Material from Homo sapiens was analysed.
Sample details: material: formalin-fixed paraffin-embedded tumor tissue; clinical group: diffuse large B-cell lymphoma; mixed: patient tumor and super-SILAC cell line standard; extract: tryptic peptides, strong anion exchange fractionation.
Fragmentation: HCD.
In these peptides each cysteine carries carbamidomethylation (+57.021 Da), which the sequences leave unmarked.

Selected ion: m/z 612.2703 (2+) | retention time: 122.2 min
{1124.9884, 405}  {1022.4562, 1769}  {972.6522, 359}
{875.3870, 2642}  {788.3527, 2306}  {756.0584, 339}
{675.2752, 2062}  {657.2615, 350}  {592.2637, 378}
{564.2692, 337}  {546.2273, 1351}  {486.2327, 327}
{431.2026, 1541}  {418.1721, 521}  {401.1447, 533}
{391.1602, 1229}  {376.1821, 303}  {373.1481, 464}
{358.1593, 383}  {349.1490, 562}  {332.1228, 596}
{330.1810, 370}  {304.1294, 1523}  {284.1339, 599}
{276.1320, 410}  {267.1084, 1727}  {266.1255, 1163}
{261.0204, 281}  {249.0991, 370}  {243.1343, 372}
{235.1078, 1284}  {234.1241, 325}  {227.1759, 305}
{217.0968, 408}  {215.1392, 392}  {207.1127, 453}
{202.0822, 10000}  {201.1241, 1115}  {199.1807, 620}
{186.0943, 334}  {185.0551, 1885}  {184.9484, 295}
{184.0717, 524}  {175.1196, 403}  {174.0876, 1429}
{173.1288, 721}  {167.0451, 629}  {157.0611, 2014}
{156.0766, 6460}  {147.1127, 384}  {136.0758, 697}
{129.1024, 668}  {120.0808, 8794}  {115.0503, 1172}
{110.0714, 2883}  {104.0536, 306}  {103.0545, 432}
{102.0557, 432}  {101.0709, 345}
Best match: SNFSLEDFQH (confident)
Mods: none
Chemical formula: C54H74N14O19
Protein match: 3-keto-steroid reductase/17-beta-hydroxysteroid dehydrogenase 7 (HSD17B7, P56937)
Position in protein: 177-186
Order not shown by the fragments: S1-N2
Peak assignments: imm(Q) (101.07); imm(E) (102.06); imm(H) (110.07); imm(F) (120.08); y1+ (156.08); internal SL-CO (173.13); a2+ (174.09); b2-H2O+ (184.07); b2-NH3+ (185.06); internal SL (201.12); b2+ (202.08); internal FS-CO (207.11); internal LE-CO (215.14); internal FS-H2O (217.10); internal FS (235.11); internal LE (243.13); y2-H2O+ (266.13); y2-NH3+ (267.11); internal FQ (276.13); y2+ (284.13); b3-NH3+ (332.12); b3+ (349.15); internal LED (358.16); internal DFQ (391.16); b4-H2O+ (418.17); y3+ (431.20); y4+ (546.23); y5-H2O+ (657.26); y5+ (675.28); y6+ (788.35); y7+ (875.39); y8+ (1022.46)